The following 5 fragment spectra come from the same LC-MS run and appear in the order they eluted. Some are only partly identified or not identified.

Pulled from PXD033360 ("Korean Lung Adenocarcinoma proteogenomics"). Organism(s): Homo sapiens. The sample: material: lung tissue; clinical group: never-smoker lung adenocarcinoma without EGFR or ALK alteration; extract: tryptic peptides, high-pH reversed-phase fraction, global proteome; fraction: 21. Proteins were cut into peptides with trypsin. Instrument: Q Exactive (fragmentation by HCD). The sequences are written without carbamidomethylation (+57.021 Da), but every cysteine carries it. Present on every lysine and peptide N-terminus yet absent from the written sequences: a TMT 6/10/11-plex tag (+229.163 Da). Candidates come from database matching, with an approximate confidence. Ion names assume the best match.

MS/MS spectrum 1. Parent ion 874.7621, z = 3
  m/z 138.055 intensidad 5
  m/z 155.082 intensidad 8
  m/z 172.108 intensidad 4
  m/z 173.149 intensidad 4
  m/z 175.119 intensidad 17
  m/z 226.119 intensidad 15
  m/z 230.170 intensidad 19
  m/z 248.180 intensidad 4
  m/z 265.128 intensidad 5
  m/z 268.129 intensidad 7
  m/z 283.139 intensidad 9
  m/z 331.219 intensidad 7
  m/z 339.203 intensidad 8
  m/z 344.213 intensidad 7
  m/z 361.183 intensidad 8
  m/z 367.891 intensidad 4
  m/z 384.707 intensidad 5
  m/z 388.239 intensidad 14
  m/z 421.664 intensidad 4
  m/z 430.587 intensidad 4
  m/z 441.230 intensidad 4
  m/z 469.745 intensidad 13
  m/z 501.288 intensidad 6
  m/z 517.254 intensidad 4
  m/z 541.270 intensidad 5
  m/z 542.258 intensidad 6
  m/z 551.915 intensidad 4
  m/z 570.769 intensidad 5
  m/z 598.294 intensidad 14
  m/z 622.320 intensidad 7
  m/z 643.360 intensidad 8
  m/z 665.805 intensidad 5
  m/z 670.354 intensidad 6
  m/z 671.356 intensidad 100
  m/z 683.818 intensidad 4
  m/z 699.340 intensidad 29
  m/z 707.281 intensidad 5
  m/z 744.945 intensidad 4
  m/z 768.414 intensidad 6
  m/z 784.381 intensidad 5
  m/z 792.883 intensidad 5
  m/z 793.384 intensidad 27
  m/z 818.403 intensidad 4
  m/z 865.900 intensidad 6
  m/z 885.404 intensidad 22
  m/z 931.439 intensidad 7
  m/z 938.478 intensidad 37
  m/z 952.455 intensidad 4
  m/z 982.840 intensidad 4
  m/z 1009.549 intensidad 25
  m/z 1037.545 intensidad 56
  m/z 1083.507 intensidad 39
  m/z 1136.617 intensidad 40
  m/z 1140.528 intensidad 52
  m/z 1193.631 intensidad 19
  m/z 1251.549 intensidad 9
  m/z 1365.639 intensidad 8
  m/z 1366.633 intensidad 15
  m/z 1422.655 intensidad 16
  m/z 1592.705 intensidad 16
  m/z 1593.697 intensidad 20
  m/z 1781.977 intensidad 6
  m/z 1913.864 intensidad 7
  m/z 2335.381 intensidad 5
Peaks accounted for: y1 (175.119), y3 (361.183), b1 (331.219), b2 (388.239), b3 (501.288), b5 (671.356), b6 (768.414), b8 (938.478), b9 (1037.545), b10 (1136.617), b11 (1193.631), y5-CH4SO (541.270), y6-CH4SO (598.294), y7-CH4SO (699.340), y9-CH4SO (885.404), y11-CH4SO (1083.507), y12-CH4SO (1140.528), y14-CH4SO (1365.639), y15-CH4SO (1422.655), a5 (643.360), a9 (1009.549), internal P(ox)GP (268.129), internal GPQ (283.139), tag ion (230.170)
Top hit: TGP(ox)P(ox)GPP(ox)GVVGPQGPTGETGPM(ox)GER
ID confidence: 30%
Not ruled out: anything else, probability 70%

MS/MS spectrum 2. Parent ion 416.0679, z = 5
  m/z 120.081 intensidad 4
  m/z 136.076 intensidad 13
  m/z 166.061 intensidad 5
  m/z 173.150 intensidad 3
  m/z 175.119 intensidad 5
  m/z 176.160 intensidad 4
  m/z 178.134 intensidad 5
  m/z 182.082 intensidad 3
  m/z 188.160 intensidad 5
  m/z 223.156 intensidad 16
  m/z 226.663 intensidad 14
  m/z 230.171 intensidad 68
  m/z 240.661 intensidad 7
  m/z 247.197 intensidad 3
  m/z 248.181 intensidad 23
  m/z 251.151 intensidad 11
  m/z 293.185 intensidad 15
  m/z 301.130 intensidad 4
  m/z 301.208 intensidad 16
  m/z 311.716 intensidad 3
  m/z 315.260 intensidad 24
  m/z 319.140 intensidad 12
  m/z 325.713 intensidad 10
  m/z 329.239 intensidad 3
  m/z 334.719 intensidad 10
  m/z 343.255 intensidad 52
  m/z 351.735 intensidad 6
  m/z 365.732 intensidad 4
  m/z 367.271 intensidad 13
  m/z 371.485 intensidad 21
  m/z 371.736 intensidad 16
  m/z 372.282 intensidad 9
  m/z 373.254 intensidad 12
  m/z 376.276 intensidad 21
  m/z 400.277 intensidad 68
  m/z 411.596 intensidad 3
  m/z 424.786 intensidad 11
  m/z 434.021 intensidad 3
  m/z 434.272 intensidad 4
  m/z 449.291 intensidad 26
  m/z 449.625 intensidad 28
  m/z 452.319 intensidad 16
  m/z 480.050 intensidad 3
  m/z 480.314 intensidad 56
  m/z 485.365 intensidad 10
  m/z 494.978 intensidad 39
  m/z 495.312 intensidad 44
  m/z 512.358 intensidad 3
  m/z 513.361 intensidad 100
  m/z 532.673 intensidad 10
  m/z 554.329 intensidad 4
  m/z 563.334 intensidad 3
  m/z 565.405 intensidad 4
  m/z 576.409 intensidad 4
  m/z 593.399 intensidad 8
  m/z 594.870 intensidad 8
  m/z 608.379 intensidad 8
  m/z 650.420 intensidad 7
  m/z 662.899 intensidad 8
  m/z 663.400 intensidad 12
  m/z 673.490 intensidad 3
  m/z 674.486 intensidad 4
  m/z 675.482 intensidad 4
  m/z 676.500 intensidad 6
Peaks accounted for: y1 (376.276), y2²⁺ (367.271), y3²⁺ (424.786), y5³⁺ (373.254), y6³⁺ (411.596), y7³⁺ (449.291), y8³⁺ (494.978), y9³⁺ (532.673), b1 (343.255), b2 (480.314), b2²⁺ (240.661), b3 (593.399), b4²⁺ (365.732), y6-NH3²⁺ (608.379), a1 (315.260), a2 (452.319), a3 (565.405), tag ion (230.171), y7³⁺+i (449.625), y8³⁺+i (495.312)
Top hit: IHIHIDRIDKK via the M+1 peak
ID confidence: 99%
Theoretical neutral mass: 2074.2984 Da; Organism: Homo sapiens; Order not fixed by the main ion series: R7-I8

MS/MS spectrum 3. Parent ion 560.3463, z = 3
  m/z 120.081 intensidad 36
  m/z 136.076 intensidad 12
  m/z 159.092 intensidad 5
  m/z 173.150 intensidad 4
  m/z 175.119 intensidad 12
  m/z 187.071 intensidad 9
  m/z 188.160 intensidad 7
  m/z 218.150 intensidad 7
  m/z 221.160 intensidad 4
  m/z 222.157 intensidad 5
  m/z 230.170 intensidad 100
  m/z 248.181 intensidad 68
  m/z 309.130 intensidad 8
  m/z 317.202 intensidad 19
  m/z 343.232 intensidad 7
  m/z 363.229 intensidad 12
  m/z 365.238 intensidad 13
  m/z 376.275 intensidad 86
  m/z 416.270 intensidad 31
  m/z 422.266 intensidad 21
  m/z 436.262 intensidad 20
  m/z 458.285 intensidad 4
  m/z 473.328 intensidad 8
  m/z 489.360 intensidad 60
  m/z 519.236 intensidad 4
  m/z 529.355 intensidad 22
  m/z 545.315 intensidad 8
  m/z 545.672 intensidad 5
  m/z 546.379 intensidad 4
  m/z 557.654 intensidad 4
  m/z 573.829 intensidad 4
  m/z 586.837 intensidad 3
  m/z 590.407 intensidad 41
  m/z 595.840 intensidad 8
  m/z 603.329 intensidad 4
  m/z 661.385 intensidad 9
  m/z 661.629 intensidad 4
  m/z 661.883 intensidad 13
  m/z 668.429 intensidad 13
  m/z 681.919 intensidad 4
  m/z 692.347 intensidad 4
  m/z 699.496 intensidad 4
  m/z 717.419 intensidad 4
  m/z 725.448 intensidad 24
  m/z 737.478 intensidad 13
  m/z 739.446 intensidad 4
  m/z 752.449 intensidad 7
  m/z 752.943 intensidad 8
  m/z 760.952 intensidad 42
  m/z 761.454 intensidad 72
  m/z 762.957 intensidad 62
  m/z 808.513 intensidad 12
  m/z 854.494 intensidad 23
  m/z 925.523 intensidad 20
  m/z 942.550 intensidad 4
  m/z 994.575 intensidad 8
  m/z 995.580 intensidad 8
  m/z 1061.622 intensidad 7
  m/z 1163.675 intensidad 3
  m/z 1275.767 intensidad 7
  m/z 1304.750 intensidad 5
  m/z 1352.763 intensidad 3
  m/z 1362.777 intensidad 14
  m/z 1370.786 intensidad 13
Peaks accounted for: y1 (376.275), y2 (489.360), y3 (590.407), y4 (737.478), y5 (808.513), y7 (994.575), y10²⁺ (681.919), b1 (317.202), b2 (416.270), b3 (529.355), b4²⁺ (343.232), b6²⁺ (436.262), b7 (942.550), b8²⁺ (545.315), b9²⁺ (595.840), b4-NH3 (668.429), b5-NH3 (725.448), b5-NH3²⁺ (363.229), b6-NH3 (854.494), b7-NH3 (925.523), b9-H2O²⁺ (586.837), internal GE (187.071), imm. F (120.081), tag ion (230.170), y7+i (995.580)
Top hit: SVIRGEAFTLK
ID confidence: 99%
Theoretical neutral mass: 1678.0183 Da; Order not fixed by the main ion series: G5-E6

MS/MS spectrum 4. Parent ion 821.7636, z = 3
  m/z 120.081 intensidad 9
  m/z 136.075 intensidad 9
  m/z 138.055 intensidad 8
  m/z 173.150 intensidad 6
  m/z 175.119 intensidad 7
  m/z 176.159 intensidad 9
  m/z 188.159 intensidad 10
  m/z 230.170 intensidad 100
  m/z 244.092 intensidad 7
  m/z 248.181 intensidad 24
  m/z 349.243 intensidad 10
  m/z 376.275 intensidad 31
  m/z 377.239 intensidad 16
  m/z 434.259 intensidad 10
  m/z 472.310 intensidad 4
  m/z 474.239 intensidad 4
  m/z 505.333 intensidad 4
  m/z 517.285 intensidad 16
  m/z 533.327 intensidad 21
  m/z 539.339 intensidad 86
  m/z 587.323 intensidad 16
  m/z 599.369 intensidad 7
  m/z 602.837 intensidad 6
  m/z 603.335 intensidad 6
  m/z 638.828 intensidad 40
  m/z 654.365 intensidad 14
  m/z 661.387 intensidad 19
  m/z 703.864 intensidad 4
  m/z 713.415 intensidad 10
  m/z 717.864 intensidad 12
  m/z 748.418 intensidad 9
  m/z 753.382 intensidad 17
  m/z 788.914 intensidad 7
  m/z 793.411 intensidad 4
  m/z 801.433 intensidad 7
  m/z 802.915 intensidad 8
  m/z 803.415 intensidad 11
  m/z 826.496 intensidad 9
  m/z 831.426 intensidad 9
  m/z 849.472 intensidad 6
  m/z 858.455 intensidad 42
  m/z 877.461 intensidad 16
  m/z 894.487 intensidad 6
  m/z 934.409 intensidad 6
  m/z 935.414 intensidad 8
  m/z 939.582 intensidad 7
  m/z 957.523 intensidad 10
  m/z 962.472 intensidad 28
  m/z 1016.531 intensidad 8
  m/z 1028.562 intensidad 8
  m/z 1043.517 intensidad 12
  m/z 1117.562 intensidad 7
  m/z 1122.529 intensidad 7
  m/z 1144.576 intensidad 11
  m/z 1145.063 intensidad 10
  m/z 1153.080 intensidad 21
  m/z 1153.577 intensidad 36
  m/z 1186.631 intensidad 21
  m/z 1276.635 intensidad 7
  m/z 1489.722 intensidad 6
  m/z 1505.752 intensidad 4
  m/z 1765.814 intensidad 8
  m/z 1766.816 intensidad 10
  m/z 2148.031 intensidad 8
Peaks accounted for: y1 (376.275), y2 (539.339), y3 (654.365), y4 (801.433), y5 (858.455), y6 (957.523), y7 (1028.562), y9 (1186.631), y12²⁺ (793.411), y17²⁺ (1043.517), b1 (377.239), b2 (434.259), b3 (533.327), b4 (661.387), b5 (748.418), b6 (877.461), b7²⁺ (517.285), b9²⁺ (638.828), b11²⁺ (717.864), b12 (1505.752), b12²⁺ (753.382), b13²⁺ (802.915), b14²⁺ (831.426), b16²⁺ (962.472), b7-NH3 (1016.531), a1 (349.243), a3 (505.333), a6 (849.472), internal QD (244.092), imm. F (120.081), imm. Y (136.075), tag ion (230.170), b13²⁺+i (803.415)
Top hit: FGVQSERQDSAAVGFDYK via the M+1 peak
ID confidence: 99%
Theoretical neutral mass: 2461.2643 Da; Organism: Homo sapiens; Order not fixed by the main ion series: Q8-D9, S10-A11

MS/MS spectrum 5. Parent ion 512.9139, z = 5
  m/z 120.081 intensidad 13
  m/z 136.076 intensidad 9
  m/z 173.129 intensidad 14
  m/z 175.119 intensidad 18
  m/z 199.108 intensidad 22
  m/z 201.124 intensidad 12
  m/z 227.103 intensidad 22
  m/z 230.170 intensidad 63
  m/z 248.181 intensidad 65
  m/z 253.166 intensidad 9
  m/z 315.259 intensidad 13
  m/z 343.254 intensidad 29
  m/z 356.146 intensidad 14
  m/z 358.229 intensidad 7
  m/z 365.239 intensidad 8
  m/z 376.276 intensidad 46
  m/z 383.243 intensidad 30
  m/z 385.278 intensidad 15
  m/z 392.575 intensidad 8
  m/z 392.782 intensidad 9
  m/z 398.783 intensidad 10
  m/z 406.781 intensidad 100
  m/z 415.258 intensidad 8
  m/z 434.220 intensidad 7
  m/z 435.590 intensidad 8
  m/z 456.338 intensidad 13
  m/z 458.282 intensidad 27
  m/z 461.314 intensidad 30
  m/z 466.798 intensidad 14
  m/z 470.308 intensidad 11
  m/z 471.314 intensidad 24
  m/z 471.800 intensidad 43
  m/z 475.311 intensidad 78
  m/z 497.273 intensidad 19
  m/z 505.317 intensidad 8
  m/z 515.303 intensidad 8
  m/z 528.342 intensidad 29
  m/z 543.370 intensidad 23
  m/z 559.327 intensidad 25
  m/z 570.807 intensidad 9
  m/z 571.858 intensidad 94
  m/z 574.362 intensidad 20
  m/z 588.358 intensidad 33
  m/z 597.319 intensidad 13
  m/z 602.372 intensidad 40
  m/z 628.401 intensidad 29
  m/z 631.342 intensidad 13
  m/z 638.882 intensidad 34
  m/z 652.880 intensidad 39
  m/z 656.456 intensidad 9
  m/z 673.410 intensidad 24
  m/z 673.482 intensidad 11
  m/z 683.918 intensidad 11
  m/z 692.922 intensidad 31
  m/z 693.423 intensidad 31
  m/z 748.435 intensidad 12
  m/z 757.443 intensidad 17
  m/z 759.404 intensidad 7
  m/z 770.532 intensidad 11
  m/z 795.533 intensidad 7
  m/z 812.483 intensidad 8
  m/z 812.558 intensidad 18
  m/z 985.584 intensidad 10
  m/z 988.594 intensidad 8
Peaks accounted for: y1 (376.276), y2 (505.317), y2²⁺ (253.166), y3 (602.372), y4 (673.410), y5²⁺ (415.258), y6²⁺ (471.800), y7²⁺ (528.342), y8²⁺ (571.858), y9²⁺ (628.401), y10²⁺ (692.922), y11²⁺ (757.443), b1 (343.254), b2 (456.338), b3 (543.370), b4 (656.456), b5 (812.558), b5²⁺ (406.781), b6²⁺ (475.311), b8²⁺ (588.358), b8³⁺ (392.575), b9²⁺ (652.880), b9³⁺ (435.590), y5-NH3 (812.483), y10-H2O²⁺ (683.918), y11-H2O²⁺ (748.435), b5-NH3 (795.533), b6-NH3²⁺ (466.798), a1 (315.259), internal LS-CO (173.129), internal PE-CO (199.108), internal LS (201.124), internal PE (227.103), internal PEE (356.146), internal LSIR (470.308), tag ion (230.170), y10²⁺+i (693.423)
Top hit: LLSIRHPEELSLLRAPEK via the M+1 peak
ID confidence: 99%
Theoretical neutral mass: 2558.5314 Da; Organism: Homo sapiens; Order not fixed by the main ion series: none